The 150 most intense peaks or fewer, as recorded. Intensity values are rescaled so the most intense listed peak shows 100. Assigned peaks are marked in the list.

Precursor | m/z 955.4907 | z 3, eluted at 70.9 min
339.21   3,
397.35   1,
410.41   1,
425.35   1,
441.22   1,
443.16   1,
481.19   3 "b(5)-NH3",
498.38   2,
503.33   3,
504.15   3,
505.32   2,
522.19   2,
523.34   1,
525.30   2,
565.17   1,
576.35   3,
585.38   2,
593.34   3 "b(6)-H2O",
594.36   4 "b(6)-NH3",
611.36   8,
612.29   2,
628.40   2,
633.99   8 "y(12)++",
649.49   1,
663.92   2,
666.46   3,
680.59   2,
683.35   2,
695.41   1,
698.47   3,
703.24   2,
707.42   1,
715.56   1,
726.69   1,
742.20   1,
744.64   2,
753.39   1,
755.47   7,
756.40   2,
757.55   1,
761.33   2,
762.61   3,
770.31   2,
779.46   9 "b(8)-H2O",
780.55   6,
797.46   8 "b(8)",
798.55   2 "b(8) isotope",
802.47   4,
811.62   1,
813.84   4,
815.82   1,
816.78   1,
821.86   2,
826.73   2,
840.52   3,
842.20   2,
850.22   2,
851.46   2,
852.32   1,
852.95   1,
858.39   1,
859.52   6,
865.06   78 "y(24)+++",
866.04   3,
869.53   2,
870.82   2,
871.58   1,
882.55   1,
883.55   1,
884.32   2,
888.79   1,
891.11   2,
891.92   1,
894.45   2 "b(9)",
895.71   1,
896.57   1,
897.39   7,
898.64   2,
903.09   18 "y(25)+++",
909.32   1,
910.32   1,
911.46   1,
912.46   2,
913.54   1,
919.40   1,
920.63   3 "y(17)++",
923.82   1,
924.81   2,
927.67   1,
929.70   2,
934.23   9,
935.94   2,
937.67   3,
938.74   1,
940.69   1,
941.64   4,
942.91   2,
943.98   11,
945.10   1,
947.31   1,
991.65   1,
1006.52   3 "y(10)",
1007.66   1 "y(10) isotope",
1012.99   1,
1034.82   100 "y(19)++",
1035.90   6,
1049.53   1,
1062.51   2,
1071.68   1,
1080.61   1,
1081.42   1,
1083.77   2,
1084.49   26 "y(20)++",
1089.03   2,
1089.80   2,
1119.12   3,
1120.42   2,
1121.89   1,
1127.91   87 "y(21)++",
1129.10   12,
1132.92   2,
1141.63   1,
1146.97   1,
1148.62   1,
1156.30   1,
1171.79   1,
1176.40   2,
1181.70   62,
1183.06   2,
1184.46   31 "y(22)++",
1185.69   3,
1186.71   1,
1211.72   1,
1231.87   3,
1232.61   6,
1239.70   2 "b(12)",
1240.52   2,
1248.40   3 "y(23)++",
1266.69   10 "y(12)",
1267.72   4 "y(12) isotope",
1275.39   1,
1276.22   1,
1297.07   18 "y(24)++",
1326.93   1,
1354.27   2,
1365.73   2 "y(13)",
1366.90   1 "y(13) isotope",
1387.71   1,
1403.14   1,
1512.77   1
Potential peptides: {"ASNPQISVPMVDIFVPYPGHSPGEVAR": "secure, 99%"}
Mods: none
Monoisotopic mass: 2863.4327 Da
Mass error: +6.1 ppm
Backbone bonds with an ion: 13 of 26
Source protein: Acriflavin resistance protein (BAE27_11760, A0A1E7YKP8)
Location: 55-81
Precursor neutral mass: 2863.450 Da
Order taken from the database: A1-S2, V11-D12, I13-F14, P16-Y17, P18-R27

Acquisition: Sample origin: Acidithiobacillus caldus. The sample: strain: DSM 8584; genome: GCF_000175575.2; setting: axenic continuous culture, 38 °C; medium: Mackintosh basal salt medium with 5 mM potassium tetrathionate, pH 2.0. The protease here was trypsin. Measured on LTQ Orbitrap Elite (CID). Expect fragment mass errors of up to 0.5 m/z.